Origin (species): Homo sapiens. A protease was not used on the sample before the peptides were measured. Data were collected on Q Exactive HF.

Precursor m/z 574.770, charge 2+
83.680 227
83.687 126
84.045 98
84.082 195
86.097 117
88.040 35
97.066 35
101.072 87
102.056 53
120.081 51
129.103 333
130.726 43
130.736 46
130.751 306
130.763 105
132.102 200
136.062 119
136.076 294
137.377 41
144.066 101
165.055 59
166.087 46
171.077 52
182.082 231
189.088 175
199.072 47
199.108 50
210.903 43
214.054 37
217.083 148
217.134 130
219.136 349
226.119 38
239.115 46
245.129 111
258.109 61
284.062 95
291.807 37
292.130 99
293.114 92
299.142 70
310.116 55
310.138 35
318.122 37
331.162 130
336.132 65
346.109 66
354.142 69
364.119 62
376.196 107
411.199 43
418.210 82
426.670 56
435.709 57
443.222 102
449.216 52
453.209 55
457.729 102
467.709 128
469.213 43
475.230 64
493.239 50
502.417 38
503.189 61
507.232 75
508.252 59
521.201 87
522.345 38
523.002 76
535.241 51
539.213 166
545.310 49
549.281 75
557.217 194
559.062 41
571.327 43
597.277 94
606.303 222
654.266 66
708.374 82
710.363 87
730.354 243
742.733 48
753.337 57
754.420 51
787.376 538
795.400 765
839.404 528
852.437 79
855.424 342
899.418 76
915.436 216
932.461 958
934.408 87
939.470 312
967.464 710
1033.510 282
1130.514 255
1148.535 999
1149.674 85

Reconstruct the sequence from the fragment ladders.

Since the precursor at m/z 574.770 has charge 2+, its neutral mass is 1147.525 Da.

Here is the y series, read from the C-terminus and starting from water plus a proton (19.018):
y1 182.082: +163.064 = Y
y2 310.138: +128.056 = Q
y(n) 708.374: +398.236 = a gap (residues unknown)
y(n) 795.400: +87.026 = S
y(n) 932.461: +137.061 = H
y(n) 1033.510: +101.049 = T
Remainder from the last y ion to MH+: 115.02 = D

The b-ion series, read from the N-terminus, with a start of 1.007 (one proton):
b2 217.083: +216.076 = a gap that fits C + L/I, or D + T, or E + S (order open)
b3 354.142: +137.059 = H
b5 597.277: +243.135 = a gap that fits D + K, or R + S (order open)
b6 710.363: +113.086 = L/I
b7 839.404: +129.041 = E
b8 967.464: +128.060 = Q
Subtracting water and the last b ion from MH+: 163.06 = Y

Between the cleavages of b 597.277 and y 708.374, by the precursor mass: 156.11 = R

The peptide DTHSRIEQY is the match, with a theoretical mass of 1147.526 Da. The masses do not tell L from I, so that choice is not read from the ladders.

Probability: 0.99
Peak labels: 84.045 imm(E-H2O); 86.097 imm(L/I); 88.040 a1; 101.072 imm(Q); 102.056 imm(E); 136.076 imm(Y); 182.082 y1; 189.088 a2; 199.072 b2-H2O; 217.083 b2; 292.130 y2-H2O; 293.114 y2-NH3; 299.142 b5++; 310.138 y2; 336.132 b3-H2O; 354.142 b3; 411.199 b7-H2O++; 457.729 y7-H2O++; 475.230 b8-H2O++; 508.252 y8-H2O++; 535.241 y4-NH3; 597.277 b5; 708.374 y5; 710.363 b6; 795.400 y6; 839.404 b7; 915.436 y7-NH3; 932.461 y7; 939.470 a8; 967.464 b8; 1033.510 y8; 1148.535 precursor